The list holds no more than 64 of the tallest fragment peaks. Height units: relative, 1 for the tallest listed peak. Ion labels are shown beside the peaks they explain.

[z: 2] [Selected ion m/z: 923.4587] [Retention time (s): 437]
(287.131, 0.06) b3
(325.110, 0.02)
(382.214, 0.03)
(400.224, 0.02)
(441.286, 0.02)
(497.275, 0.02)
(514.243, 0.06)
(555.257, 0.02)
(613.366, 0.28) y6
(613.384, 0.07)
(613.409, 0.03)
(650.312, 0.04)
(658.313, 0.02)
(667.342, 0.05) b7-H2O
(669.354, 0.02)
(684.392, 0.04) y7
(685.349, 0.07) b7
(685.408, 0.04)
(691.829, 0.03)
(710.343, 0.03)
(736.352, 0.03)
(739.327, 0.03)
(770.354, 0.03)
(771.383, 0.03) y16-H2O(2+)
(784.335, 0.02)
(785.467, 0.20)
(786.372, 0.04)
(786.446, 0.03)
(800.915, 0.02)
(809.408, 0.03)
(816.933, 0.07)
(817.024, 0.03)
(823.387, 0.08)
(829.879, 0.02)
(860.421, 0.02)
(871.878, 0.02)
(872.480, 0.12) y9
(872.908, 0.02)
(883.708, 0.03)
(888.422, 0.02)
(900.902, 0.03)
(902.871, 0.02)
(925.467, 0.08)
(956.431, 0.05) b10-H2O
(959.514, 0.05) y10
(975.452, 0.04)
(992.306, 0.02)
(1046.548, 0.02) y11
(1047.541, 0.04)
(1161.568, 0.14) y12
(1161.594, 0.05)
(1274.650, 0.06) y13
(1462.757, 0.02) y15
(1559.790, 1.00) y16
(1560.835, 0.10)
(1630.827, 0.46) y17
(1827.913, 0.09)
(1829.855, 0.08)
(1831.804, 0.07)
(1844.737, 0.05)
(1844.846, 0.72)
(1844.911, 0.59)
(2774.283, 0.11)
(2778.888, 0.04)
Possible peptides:
- [+57.0215]-SAAPSTLDSSSTAPAQLGK 70%
Precursor neutral mass: 1844.903 Da

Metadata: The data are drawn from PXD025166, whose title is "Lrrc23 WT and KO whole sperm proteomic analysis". The sample was sourced from Mus musculus. Recorded for this sample: material: sperm; genotype: wild type; extract: urea lysate, trypsin digest. The peptides come from proteins digested with trypsin. Tandem mass spectra were obtained on timsTOF Pro.